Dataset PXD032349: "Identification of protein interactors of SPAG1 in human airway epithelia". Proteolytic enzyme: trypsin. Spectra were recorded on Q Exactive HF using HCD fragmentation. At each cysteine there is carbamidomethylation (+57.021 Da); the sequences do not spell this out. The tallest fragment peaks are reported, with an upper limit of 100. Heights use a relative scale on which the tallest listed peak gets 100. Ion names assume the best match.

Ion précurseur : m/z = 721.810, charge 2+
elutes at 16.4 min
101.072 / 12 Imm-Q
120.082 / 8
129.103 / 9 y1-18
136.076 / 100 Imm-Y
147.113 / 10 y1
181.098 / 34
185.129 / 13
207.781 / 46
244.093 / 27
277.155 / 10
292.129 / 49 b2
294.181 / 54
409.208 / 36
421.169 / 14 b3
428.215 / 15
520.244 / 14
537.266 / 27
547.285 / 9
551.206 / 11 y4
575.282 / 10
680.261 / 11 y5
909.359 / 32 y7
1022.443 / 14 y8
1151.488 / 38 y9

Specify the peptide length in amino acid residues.
It contains 11 residues.

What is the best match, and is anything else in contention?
{"YQELTQECDEK": 0.99}

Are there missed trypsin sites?
Count: 0.